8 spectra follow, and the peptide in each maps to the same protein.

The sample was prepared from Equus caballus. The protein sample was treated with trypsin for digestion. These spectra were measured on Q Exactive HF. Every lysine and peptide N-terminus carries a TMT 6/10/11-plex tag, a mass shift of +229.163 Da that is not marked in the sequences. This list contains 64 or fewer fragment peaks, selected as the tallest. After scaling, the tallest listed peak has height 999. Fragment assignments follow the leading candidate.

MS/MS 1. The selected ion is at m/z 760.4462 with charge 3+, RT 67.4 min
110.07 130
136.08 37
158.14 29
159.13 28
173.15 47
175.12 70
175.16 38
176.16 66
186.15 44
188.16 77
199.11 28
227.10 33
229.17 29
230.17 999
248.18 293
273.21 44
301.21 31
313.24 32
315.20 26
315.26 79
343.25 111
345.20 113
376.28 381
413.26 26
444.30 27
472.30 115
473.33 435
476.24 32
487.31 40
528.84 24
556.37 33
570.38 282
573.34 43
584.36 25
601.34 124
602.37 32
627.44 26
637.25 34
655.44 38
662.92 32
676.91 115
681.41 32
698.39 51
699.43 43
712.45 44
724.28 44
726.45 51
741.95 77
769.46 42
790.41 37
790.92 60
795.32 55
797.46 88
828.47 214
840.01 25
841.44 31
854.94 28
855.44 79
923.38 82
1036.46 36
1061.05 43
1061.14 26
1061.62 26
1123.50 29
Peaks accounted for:
- 376.28: y1
- 473.33: y2
- 602.37: y3
- 828.47: y5
- 741.95: y9 2+
- 840.01: y11 2+
- 343.25: b1
- 472.30: b2
- 601.34: b3
- 698.39: b4
- 797.46: b5
- 676.91: b8 2+
- 726.45: b9 2+
- 584.36: y3-H2O
- 315.26: a1
- 444.30: a2
- 573.34: a3
- 769.46: a5
- 556.37: internal-PTK
- 655.44: internal-VPTK
- 230.17: tag ion
Rank 1: IEEPVPTKVPEEPK
Certainty: very high, 99%
Close rivals: none found

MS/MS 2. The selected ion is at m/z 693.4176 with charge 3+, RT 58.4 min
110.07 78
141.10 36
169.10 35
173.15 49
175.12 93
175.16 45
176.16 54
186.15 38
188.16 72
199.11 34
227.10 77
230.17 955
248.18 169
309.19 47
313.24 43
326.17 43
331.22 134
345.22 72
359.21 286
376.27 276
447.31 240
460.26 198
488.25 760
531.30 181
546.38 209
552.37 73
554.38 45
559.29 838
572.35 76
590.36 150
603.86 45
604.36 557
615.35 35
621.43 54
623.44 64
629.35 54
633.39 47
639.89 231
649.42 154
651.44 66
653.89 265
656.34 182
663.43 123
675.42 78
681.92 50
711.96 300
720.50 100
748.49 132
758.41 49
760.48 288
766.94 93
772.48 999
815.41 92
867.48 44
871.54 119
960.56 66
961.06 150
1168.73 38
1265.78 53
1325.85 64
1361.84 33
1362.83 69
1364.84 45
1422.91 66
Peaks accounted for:
- 376.27: y1
- 447.31: y2
- 546.38: y3
- 675.42: y4
- 772.48: y5
- 871.54: y6
- 1325.85: y8
- 663.43: y8 2+
- 1422.91: y9
- 711.96: y9 2+
- 760.48: y10 2+
- 359.21: b1
- 488.25: b2
- 559.29: b3
- 656.34: b4
- 604.36: b7 2+
- 653.89: b8 2+
- 766.94: b10 2+
- 331.22: a1
- 460.26: a2
- 531.30: a3
- 141.10: internal-AP-CO
- 169.10: internal-AP
- 199.11: internal-PE-CO
- 227.10: internal-PE
- 326.17: internal-VPE
- 552.37: internal-PPK
- 554.38: internal-PKV
- 649.42: internal-PPPK
- 651.44: internal-PPKV
- 748.49: internal-PPPKV
- 230.17: tag ion
Rank 1: EEAPPPKVPEVAK
Certainty: very high, 99%
Close rivals: none found

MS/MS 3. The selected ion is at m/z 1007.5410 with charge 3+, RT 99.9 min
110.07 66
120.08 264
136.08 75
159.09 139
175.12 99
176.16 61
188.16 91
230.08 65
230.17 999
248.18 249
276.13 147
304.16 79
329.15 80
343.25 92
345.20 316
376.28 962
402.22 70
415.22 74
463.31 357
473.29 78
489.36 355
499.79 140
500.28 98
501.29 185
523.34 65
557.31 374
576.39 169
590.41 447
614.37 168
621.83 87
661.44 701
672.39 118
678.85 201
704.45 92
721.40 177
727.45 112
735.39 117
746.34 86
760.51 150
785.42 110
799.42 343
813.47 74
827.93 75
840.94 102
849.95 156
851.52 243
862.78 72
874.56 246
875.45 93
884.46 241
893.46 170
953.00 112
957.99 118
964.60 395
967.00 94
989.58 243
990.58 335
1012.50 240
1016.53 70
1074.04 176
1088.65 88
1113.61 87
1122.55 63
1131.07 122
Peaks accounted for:
- 376.28: y1
- 489.36: y2
- 590.41: y3
- 661.44: y4
- 760.51: y5
- 874.56: y6
- 989.58: y7
- 1088.65: y8
- 345.20: b1
- 402.22: b2
- 501.29: b3
- 614.37: b4
- 727.45: b5
- 499.79: b7 2+
- 1113.61: b8
- 557.31: b8 2+
- 621.83: b9 2+
- 678.85: b10 2+
- 735.39: b11 2+
- 799.42: b12 2+
- 849.95: b13 2+
- 893.46: b14 2+
- 967.00: b15 2+
- 1016.53: b16 2+
- 1074.04: b17 2+
- 1131.07: b18 2+
- 840.94: b13-H2O 2+
- 884.46: b14-H2O 2+
- 957.99: b15-H2O 2+
- 1122.55: b18-NH3 2+
- 473.29: a3
- 230.08: internal-DN
- 329.15: internal-VDN
- 120.08: imm F
- 230.17: tag ion
Rank 1: DGVLLRDDENLQTSFVDNVATLK
Certainty: very high, 99%
Close rivals: none found

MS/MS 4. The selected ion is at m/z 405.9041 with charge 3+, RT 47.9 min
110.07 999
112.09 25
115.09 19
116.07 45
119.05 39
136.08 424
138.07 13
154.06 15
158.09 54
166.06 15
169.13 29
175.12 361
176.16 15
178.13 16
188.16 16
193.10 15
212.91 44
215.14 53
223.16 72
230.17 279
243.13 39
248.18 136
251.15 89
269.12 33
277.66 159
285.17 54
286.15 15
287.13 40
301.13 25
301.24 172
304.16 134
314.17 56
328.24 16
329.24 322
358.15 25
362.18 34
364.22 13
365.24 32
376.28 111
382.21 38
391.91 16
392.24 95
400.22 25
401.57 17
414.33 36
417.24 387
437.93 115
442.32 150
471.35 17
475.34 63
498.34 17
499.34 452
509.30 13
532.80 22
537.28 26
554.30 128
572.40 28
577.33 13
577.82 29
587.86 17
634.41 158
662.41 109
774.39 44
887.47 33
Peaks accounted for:
- 175.12: y1
- 304.16: y2
- 417.24: y3
- 554.30: y4
- 277.66: y4 2+
- 774.39: y6
- 887.47: y7
- 329.24: b1
- 442.32: b2
- 499.34: b3
- 662.41: b4
- 158.09: y1-NH3
- 286.15: y2-H2O
- 287.13: y2-NH3
- 400.22: y3-NH3
- 537.28: y4-NH3
- 301.24: a1
- 414.33: a2
- 471.35: a3
- 634.41: a4
- 215.14: internal-LE-CO
- 223.16: internal-HL-CO
- 243.13: internal-LE
- 251.15: internal-HL
- 301.13: internal-YH
- 358.15: internal-GYH
- 110.07: imm H
- 112.09: imm R-NH3
- 136.08: imm Y
- 230.17: tag ion
Rank 1: VIGYHLER
Certainty: very high, 99%
Close rivals: none found

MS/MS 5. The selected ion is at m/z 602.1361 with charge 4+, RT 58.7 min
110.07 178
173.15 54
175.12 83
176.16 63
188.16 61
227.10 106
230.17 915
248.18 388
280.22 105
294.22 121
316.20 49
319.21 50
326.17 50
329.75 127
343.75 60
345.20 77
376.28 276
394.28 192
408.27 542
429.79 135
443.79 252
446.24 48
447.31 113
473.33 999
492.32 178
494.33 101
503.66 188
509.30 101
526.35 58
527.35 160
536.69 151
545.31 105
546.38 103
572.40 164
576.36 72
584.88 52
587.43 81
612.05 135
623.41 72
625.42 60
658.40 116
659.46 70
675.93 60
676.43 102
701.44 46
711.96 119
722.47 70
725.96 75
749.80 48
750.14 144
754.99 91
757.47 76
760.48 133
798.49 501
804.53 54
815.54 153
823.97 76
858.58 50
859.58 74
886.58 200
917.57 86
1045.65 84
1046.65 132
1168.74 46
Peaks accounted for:
- 376.28: y1
- 473.33: y2
- 572.40: y3
- 701.44: y4
- 798.49: y5
- 711.96: y9 2+
- 760.48: y10 2+
- 587.43: b1
- 294.22: b1 2+
- 343.75: b2 2+
- 815.54: b3
- 408.27: b3 2+
- 886.58: b4
- 443.79: b4 2+
- 492.32: b5 2+
- 576.36: b7 2+
- 754.99: b8 2+
- 503.66: b8 3+
- 804.53: b9 2+
- 536.69: b9 3+
- 917.57: b11 2+
- 612.05: b11 3+
- 858.58: a4
- 227.10: internal-PE
- 326.17: internal-VPE
- 526.35: internal-PAK
- 623.41: internal-PPAK
- 625.42: internal-PAKV
- 722.47: internal-PPAKV
- 230.17: tag ion
Rank 1: KVEAPPAKVPEVPK
Certainty: very high, 99%
Close rivals: none found
Probably co-isolated: DTVIVAK, 2+, precursor 602.39. Ions: b2 446.24, y2 447.31, b3 545.31, y3 546.38, b4 658.40, y4 659.46, b5 757.47, y6 859.58

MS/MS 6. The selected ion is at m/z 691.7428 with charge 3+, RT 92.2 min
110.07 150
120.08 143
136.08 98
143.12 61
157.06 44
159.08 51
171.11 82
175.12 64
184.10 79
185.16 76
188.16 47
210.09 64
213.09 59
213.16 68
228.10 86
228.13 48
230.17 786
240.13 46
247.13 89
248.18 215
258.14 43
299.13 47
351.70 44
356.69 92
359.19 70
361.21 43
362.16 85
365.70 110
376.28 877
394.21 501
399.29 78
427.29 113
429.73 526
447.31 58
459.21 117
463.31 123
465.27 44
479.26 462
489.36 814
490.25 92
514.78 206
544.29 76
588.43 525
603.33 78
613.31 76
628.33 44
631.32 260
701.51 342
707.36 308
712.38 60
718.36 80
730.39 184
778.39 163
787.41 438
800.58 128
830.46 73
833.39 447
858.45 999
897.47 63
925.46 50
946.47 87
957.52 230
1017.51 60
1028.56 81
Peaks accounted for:
- 376.28: y1
- 489.36: y2
- 588.43: y3
- 701.51: y4
- 800.58: y5
- 544.29: b3
- 631.32: b4
- 730.39: b5
- 787.41: b6
- 858.45: b7
- 957.52: b8
- 1028.56: b9
- 613.31: b4-H2O
- 712.38: b5-H2O
- 830.46: a7
- 143.12: internal-AV-CO
- 159.08: internal-AS
- 171.11: internal-AV
- 185.16: internal-VL-CO
- 213.16: internal-VL
- 228.13: internal-VGA
- 240.13: internal-VAS-H2O
- 258.14: internal-VAS
- 230.17: tag ion
Rank 1: AENSVGAVASSAVLVIK
Certainty: very high, 99%
Close rivals: none found

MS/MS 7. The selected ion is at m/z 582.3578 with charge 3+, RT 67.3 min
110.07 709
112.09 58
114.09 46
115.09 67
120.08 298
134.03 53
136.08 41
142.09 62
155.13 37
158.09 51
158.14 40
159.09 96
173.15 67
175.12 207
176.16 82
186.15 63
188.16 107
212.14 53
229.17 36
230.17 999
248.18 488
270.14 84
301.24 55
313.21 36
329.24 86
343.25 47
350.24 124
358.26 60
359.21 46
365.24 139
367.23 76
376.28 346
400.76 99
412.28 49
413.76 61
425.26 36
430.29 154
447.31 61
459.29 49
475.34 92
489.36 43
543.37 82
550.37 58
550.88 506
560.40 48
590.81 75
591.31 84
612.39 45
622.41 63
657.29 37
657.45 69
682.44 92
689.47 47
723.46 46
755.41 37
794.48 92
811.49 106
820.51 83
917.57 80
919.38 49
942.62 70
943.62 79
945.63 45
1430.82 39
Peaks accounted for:
- 376.28: y1
- 475.34: y2
- 622.41: y3
- 723.46: y4
- 820.51: y5
- 917.57: y6
- 459.29: y6 2+
- 329.24: b1
- 430.29: b2
- 543.37: b3
- 350.24: b4 2+
- 358.26: y1-H2O
- 412.28: b2-H2O
- 682.44: b4-NH3
- 811.49: b5-NH3
- 301.24: a1
- 112.09: imm R-NH3
- 120.08: imm F
- 230.17: tag ion
Rank 1: VTLREPPTFVK
Certainty: very high, 99%
Close rivals: none found

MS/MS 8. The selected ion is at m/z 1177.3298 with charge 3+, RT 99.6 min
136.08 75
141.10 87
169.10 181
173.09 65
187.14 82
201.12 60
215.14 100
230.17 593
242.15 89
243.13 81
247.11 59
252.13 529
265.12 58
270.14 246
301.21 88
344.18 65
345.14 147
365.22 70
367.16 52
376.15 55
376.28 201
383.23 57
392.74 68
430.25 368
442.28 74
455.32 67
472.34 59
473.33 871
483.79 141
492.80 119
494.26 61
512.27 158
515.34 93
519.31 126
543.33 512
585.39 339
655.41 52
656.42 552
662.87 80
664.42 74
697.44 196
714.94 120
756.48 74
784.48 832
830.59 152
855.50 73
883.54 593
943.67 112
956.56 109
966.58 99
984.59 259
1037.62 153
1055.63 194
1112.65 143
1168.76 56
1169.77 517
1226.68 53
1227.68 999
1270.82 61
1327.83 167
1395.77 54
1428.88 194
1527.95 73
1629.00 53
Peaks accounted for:
- 376.28: y1
- 473.33: y2
- 830.59: y3
- 943.67: y4
- 472.34: y4 2+
- 1169.77: y6
- 585.39: y6 2+
- 1270.82: y7
- 1327.83: y8
- 664.42: y8 2+
- 1428.88: y9
- 714.94: y9 2+
- 1527.95: y10
- 1629.00: y11
- 301.21: b1
- 430.25: b2
- 543.33: b3
- 656.42: b4
- 784.48: b5
- 883.54: b6
- 984.59: b7
- 1055.63: b8
- 1112.65: b9
- 1227.68: b10
- 1395.77: b12
- 455.32: y2-H2O
- 655.41: y8-H2O 2+
- 966.58: b7-H2O
- 1037.62: b8-H2O
- 515.34: a3
- 756.48: a5
- 141.10: internal-PA-CO
- 169.10: internal-PA
- 173.09: internal-TA
- 187.14: internal-TL-CO
- 201.12: internal-VT
- 215.14: internal-TL
- 242.15: internal-IQ
- 243.13: internal-EL
- 247.11: internal-YT-H2O
- 252.13: internal-PAT-H2O
- 265.12: internal-YT
- 270.14: internal-PAT
- 344.18: internal-TLE
- 345.14: internal-TAGD
- 383.23: internal-PATL
- 512.27: internal-PATLE
- 697.44: internal-PELK
- 136.08: imm Y
- 230.17: tag ion
Rank 1: AELIQVTAGDPATLEYTVTGTPELKPK
Certainty: very high, 99%
Close rivals: none found

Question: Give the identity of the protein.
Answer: Titin (TTN, A0A5F5PKC5).